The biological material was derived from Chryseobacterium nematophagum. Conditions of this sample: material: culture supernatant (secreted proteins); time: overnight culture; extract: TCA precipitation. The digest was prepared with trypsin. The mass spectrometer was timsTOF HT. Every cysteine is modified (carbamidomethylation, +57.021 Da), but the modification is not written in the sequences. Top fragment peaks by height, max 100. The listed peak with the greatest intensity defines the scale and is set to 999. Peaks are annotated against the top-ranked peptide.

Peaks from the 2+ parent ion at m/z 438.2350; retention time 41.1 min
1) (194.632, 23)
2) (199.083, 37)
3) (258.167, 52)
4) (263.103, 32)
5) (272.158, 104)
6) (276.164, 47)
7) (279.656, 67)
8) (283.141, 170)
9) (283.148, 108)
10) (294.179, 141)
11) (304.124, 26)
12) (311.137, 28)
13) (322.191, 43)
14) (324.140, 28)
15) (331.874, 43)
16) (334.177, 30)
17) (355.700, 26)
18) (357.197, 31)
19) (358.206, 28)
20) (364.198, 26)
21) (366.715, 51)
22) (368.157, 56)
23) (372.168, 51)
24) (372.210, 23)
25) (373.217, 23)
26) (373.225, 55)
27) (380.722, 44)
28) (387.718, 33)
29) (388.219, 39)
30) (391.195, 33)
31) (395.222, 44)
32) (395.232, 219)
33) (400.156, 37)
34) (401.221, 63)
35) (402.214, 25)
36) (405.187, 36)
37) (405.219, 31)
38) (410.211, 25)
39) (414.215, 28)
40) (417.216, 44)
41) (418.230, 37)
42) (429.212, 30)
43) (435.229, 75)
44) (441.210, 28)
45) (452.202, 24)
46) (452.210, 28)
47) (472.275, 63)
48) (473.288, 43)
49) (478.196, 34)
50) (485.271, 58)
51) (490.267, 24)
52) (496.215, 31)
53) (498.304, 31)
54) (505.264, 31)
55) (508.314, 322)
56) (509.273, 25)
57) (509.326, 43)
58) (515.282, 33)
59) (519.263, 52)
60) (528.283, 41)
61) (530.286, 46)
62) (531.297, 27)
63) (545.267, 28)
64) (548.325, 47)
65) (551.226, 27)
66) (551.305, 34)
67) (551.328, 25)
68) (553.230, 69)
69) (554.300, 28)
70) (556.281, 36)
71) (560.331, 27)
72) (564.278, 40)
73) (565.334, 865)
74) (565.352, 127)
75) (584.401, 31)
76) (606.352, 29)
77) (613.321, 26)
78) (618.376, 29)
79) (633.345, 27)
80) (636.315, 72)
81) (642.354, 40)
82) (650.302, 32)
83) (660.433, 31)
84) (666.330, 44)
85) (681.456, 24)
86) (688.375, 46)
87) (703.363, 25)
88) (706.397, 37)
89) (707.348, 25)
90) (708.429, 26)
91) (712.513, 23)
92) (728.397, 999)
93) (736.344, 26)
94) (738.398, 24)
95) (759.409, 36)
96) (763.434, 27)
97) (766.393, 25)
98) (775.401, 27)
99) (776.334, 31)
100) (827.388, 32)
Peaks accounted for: y2 +FK at 294.179, y3 +T at 395.232, y4 +L at 508.314, y5 +G at 565.334, y6 +Y at 728.397, b2 +FY at 311.137, b3 +G at 368.157, y6-H2O(2+) at 355.700, b5-H2O at 564.278, a2 at 283.141, internal GLT at 272.158, internal YGL at 334.177
Best match: FYGLTFK 0.99
Calculated mass: 874.4589 Da
Precursor error: -3.9 ppm
Backbone bonds with an ion: 5 of 6
Order not fixed by the main ion series: F6-K7